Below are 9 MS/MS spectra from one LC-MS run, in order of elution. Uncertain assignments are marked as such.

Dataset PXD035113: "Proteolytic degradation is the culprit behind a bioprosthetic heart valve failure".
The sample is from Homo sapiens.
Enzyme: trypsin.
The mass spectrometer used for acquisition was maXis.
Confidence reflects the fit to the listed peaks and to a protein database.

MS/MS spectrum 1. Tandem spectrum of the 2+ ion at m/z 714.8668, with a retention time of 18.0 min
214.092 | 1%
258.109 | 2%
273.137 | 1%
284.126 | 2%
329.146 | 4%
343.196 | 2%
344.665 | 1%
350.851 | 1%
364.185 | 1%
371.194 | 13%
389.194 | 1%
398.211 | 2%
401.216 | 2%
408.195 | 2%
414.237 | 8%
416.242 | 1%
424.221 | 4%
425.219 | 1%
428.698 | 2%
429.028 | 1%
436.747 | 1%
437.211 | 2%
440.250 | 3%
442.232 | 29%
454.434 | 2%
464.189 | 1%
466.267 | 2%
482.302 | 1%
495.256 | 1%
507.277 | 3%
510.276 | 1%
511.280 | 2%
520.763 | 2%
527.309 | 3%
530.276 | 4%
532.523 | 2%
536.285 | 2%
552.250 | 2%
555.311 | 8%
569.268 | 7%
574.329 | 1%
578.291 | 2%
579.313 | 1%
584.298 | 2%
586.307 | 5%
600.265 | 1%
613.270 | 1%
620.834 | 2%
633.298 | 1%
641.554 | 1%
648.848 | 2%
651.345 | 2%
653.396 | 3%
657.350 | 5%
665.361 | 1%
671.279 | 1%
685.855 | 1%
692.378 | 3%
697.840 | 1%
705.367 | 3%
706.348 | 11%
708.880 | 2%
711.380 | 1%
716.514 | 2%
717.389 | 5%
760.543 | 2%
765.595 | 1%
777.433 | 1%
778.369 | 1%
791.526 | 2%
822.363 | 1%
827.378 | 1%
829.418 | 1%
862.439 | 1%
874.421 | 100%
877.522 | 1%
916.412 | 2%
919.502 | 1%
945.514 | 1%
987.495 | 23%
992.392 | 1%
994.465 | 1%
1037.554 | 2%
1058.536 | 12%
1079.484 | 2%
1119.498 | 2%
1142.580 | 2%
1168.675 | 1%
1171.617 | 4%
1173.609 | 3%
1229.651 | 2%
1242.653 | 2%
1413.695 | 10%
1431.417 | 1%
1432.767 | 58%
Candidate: DAALALPAHSYSGR, probability 0.99
Calculated monoisotopic mass: 1427.7157 Da; Precursor neutral mass: 1427.719 Da
Fragment assignments: y5 (569.27), y8 (874.42), y9 (987.50), y10 (1058.54), y11 (1171.62), y11^2 (586.31), y12 (1242.65), y13^2 (657.35), b3 (258.11), b4 (371.19), b5 (442.23), b6 (555.31), y5-NH3 (552.25), y10-H2O^2 (520.76), y13-NH3^2 (648.85), b5-H2O (424.22), a4 (343.20), a5 (414.24), prec-NH3^2 (706.35)

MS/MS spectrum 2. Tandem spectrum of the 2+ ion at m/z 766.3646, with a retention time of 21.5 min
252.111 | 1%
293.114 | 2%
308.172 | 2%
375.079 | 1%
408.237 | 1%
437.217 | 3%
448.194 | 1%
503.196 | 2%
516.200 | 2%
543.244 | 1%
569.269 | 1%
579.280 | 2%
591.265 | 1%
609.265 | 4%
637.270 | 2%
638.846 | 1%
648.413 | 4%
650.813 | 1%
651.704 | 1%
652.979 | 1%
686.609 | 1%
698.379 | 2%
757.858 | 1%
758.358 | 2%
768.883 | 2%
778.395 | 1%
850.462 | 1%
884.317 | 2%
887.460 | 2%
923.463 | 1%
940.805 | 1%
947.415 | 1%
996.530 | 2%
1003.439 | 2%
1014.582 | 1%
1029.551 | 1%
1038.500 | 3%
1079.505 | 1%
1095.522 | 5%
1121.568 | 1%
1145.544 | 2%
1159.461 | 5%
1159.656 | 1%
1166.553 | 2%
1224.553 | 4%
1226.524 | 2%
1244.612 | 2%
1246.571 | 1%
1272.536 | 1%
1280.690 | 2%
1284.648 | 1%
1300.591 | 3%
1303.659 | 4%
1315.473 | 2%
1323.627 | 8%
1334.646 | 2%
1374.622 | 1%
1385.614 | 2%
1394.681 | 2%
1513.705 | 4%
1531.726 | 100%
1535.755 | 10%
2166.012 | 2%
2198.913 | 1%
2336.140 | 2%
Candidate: HAVEGDC[Carbamidomethyl]DFQLLK, probability 0.99
Calculated monoisotopic mass: 1530.7137 Da; Precursor neutral mass: 1530.715 Da
Fragment assignments: y5 (648.41), y7 (923.46), y8 (1038.50), y9 (1095.52), y10 (1224.55), y11 (1323.63), y12 (1394.68), b3 (308.17), b4 (437.22), b6 (609.27), b8 (884.32), b9^2 (516.20), b10 (1159.46), b11 (1272.54), b12 (1385.61), prec-NH3^2 (757.86), prec (1531.73)

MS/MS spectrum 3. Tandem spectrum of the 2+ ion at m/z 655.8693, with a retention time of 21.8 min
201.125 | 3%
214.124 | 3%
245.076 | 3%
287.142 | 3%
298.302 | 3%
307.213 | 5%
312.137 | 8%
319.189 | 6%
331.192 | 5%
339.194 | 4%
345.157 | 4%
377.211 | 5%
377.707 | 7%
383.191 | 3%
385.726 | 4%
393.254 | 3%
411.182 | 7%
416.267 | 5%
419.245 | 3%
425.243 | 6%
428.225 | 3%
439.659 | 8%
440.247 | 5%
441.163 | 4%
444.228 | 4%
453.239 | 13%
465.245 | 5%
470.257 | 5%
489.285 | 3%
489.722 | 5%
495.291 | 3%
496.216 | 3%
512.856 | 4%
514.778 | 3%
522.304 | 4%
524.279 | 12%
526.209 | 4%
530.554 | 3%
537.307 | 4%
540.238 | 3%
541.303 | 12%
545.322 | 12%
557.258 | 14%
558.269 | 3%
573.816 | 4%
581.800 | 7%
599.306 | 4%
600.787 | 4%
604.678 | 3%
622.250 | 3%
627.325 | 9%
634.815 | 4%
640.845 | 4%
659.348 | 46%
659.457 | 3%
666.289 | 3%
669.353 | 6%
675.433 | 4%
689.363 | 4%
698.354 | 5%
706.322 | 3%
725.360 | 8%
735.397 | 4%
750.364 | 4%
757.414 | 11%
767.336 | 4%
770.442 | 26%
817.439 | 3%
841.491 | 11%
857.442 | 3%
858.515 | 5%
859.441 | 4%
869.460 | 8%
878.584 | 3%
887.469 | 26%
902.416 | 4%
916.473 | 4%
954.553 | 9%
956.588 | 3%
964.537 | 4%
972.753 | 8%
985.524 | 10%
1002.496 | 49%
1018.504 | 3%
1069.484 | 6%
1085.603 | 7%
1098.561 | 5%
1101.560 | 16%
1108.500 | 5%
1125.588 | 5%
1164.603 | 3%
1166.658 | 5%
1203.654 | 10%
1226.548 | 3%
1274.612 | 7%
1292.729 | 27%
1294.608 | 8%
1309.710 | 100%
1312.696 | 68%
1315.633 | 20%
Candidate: unassigned
Precursor neutral mass: 1309.724 Da

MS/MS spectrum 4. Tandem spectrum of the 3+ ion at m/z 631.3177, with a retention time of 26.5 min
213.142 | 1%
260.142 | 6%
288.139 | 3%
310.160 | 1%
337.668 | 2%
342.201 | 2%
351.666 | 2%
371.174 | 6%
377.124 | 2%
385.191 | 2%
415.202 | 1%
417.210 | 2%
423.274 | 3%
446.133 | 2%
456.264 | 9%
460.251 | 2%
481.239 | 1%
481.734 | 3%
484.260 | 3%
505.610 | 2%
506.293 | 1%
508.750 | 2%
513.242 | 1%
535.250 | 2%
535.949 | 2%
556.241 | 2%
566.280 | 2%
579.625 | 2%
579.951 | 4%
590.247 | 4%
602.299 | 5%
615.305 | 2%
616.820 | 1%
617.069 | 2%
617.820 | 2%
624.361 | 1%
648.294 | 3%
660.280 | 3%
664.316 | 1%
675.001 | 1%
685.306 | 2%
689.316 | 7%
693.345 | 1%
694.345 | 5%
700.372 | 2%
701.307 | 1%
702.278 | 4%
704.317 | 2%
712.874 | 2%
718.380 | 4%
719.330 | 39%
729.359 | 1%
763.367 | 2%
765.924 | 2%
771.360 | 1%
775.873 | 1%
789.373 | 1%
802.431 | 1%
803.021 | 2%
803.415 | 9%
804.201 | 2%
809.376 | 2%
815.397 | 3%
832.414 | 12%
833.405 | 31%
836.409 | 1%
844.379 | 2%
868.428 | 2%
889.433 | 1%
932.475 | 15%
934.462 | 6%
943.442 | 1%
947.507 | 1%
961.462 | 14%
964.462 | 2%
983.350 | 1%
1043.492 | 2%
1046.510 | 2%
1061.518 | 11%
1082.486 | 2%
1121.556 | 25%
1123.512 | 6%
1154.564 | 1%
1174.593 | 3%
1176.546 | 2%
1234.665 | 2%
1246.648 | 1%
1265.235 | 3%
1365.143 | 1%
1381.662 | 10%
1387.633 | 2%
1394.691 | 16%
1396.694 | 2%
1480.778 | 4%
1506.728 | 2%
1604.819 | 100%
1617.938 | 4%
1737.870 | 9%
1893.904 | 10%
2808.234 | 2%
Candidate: [Carbamidomethyl]-VMPIC[Carbamidomethyl]LPSKDYAEVGR, probability 0.55; or VM[Carbamidomethyl]PIC[Carbamidomethyl]LPSKDYAEVGR, probability 0.20; or something unlisted, probability 0.25
Positional isomers that this scan does not fully resolve.
Precursor neutral mass: 1890.931 Da
Fragment assignments, assuming the first: y4 (460.25), y6 (694.35), y7 (809.38), y10 (1121.56), y11 (1234.67), y11^2 (617.82), y12 (1394.69), y14 (1604.82), b2 (288.14), b3 (385.19), b7 (868.43), y12-NH3^2 (689.32), a2 (260.14), internal PIC[Carbamidomethyl] (371.17), internal PIC[Carbamidomethyl]L (484.26)

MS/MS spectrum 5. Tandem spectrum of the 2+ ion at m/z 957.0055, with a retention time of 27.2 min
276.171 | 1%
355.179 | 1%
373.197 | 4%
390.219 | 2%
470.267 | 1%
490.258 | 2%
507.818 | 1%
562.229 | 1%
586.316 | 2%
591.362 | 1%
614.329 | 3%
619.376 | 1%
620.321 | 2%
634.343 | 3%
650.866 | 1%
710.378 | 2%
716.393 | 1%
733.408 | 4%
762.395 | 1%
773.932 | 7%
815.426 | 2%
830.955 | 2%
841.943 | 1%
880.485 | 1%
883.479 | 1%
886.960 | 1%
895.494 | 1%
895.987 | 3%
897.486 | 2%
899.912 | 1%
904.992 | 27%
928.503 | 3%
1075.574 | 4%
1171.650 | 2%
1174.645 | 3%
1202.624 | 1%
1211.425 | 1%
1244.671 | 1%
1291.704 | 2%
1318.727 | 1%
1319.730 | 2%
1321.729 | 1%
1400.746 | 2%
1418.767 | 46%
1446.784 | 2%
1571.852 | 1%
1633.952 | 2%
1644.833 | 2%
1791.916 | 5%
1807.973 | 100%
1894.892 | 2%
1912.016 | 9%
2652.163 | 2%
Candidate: FNKPFVFLM[Carbamidomethyl]IEQNTK, probability 0.35; or something unlisted, probability 0.65
Precursor neutral mass: 1911.996 Da
Fragment assignments: y4 (490.26), y12^2 (762.40), y14^2 (883.48), b3 (390.22), b5 (634.34), b6 (733.41), b7 (880.49), b3-NH3 (373.20), b6-NH3 (716.39)

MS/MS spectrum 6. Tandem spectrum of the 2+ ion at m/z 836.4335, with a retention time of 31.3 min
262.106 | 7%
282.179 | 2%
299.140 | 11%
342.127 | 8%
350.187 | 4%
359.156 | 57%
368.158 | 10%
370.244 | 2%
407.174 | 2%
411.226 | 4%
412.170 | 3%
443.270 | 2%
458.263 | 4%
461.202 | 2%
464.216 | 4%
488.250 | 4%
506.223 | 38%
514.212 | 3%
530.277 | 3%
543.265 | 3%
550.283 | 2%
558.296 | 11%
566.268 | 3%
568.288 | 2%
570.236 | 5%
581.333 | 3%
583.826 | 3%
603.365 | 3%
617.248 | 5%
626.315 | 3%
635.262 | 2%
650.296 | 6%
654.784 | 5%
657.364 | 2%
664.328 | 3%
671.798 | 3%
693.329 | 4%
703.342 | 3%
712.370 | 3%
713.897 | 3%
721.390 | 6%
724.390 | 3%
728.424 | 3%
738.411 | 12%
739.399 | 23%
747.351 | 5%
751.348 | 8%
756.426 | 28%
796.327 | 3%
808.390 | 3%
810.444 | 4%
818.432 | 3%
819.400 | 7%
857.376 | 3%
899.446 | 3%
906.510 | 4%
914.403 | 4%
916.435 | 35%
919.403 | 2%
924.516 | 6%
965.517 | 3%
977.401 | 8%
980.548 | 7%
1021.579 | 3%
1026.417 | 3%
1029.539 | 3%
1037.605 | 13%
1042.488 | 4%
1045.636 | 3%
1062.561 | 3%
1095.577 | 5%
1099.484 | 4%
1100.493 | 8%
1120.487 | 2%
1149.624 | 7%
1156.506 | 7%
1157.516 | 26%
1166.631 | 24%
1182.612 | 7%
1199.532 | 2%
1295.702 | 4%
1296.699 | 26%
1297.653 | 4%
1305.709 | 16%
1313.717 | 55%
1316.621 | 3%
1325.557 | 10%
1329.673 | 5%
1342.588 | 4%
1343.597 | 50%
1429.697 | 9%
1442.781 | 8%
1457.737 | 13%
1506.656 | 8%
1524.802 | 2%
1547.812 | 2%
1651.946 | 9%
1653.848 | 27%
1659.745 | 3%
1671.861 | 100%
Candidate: QKISEGLPALEFPNE, probability 0.99
Calculated monoisotopic mass: 1670.8516 Da; Precursor neutral mass: 1670.852 Da
Fragment assignments: y2 (262.11), y3 (359.16), y4 (506.22), y5 (635.26), y7 (819.40), y8 (916.44), y9 (1029.54), b3 (370.24), b7 (756.43), b9 (924.52), b10 (1037.61), b11 (1166.63), b11^2 (583.83), b12 (1313.72), b12^2 (657.36), b14 (1524.80), y3-NH3 (342.13), y5-H2O (617.25), b6-NH3 (626.32), b7-H2O (738.41), b7-NH3 (739.40), b9-H2O (906.51), b11-NH3 (1149.62), b12-H2O (1295.70), b12-NH3 (1296.70), prec (1671.86), internal LPA (282.18), internal PALE (411.23), internal KISE (458.26), internal PALEF (558.30)

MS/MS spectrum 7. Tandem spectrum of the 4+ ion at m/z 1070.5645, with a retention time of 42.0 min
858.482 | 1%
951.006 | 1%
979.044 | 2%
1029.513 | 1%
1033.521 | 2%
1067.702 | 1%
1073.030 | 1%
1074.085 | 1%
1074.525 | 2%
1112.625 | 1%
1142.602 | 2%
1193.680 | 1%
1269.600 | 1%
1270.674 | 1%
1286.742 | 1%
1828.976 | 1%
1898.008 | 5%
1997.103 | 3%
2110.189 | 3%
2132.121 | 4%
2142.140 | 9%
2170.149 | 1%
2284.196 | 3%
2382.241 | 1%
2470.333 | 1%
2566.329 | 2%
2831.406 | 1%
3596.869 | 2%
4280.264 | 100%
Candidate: M[Oxidation]TDKNFLGRPVEVLLN[Ammonia-loss]DDLIVSTGFGSGLATVHVTTVVHK, probability 0.15; or M[Oxidation]TDKN[Ammonia-loss]FLGRPVEVLLNDDLIVSTGFGSGLATVHVTTVVHK, probability 0.15; or something unlisted, probability 0.70
Positional isomers that this scan does not fully resolve.
Precursor neutral mass: 4278.229 Da
Fragment assignments, assuming the first: y19 (1898.01), y20 (1997.10), y21 (2110.19), b21 (2382.24), b26 (2831.41), y12-H2O (1286.74), y35-NH3^2 (1828.98)

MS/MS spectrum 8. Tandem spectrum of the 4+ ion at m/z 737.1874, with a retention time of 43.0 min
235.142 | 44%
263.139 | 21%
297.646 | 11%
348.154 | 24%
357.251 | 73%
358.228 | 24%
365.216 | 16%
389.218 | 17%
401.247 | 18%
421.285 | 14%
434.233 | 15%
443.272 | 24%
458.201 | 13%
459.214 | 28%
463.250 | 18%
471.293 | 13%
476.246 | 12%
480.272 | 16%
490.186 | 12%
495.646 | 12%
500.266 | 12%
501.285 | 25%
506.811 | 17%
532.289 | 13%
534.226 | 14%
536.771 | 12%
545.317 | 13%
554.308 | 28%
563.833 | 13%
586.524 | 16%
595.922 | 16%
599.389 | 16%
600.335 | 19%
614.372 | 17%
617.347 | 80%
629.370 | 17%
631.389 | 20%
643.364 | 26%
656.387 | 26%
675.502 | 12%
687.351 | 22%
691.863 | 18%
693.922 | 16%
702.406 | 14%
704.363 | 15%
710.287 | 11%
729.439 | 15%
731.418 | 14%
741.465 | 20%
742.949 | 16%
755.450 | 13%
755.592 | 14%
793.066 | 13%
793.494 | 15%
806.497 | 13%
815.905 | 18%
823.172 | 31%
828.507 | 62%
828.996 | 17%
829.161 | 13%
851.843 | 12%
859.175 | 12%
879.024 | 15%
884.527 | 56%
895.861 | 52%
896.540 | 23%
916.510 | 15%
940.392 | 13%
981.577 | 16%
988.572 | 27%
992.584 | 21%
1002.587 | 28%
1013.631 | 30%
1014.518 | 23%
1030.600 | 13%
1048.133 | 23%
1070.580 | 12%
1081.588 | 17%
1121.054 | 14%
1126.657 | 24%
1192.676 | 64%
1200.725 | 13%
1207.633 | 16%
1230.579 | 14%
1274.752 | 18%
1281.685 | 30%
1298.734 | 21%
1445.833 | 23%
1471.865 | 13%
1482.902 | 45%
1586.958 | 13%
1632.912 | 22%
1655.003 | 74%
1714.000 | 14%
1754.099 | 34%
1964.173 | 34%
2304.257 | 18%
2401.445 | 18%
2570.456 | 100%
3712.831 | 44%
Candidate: YVLSPYKLN[Deamidated]LVATPLFLKPGIPYPIK, probability 0.85; or something unlisted, probability 0.15
Calculated monoisotopic mass: 2944.7082 Da; Precursor neutral mass: 2944.720 Da
Fragment assignments: y3 (357.25), y8 (884.53), y9^2 (506.81), y13 (1482.90), y15 (1655.00), y19^2 (1048.13), y22^3 (828.51), y23 (2570.46), b2 (263.14), b4 (463.25), b10 (1192.68), y5-NH3 (600.34), y18-H2O (1964.17), a2 (235.14), internal SPY (348.15), internal PGIP (365.22), internal PYK (389.22), internal PLFLK (599.39)

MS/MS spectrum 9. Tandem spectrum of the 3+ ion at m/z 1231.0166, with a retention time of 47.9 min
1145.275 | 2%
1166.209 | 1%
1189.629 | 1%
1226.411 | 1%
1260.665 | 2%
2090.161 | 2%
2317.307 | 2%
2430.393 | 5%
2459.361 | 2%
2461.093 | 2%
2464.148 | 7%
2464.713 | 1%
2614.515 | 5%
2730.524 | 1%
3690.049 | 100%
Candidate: RAPSTWLTAYVVKVFSLAVNLIAIDSQVLC[Carbamidomethyl]GAVK as its M+1 isotope, probability 0.50; or RAPSTWLTAYVVKVFSLAVN[Deamidated]LIAIDSQVLC[Carbamidomethyl]GAVK, probability 0.05; or something unlisted, probability 0.45
A deamidated peptide is hard to tell from a heavier isotope of the unmodified one.
Precursor neutral mass: 3690.028 Da (M+1 peak)
Fragment assignments, assuming the first: y11 (1189.63), y12 (1260.67), b21 (2317.31), b22 (2430.39), b24 (2614.52), prec (3690.05)